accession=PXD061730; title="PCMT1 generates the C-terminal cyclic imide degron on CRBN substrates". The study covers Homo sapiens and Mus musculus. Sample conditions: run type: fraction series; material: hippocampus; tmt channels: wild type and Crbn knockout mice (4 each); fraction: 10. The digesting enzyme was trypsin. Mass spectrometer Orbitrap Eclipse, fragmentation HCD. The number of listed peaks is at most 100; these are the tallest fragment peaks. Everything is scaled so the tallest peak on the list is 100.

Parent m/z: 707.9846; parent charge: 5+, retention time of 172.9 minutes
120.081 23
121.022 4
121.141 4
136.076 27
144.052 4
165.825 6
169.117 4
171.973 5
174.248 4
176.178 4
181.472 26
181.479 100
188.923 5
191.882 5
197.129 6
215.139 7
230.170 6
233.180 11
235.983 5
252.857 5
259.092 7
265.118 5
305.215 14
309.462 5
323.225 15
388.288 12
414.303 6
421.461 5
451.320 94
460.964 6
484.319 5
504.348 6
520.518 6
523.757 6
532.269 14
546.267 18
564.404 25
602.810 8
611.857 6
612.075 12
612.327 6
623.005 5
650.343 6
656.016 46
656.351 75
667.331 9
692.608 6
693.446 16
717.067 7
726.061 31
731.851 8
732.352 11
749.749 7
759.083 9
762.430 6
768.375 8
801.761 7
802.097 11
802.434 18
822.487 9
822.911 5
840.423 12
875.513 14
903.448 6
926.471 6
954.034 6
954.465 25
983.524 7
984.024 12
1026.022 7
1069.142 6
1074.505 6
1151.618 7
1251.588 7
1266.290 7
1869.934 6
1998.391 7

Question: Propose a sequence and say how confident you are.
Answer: [TMTpro]-DFC[Carbamidomethyl]LNHLEEAK[TMTpro]PLVEFYEEIK[TMTpro] (near certain)

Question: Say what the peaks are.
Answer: y1 451.320 | b11 3+ isotope 656.351 | b11 3+ 656.016 | b13 3+ 726.061 | Imm-Y 136.076 | b5 954.465 | y2 564.404 | Imm-F 120.081 | b6 2+ 546.267 | b15 3+ isotope 802.434 | y3 693.446 | whole tag 305.215 | b4 840.423 | b11 2+ isotope 984.024 | b9 2+ isotope 732.352 | b15 3+ 802.097 | b14 3+ 759.083 | b8 2+ 667.331 | y4 822.487 | b7 2+ 602.810 | b9 2+ 731.851 | b11 2+ 983.524 | internal EEAK[TMTpro] 762.430 | b6-NH3 1074.505 | a5 926.471

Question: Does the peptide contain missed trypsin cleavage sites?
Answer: Missed sites: 0.

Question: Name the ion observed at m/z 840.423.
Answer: m/z 840.423 corresponds to b4, i.e. the first 4 residues (DFCL), charge 1+.

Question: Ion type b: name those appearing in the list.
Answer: b4, b5, b6, b7, b8, b9, b11, b13, b14 and b15.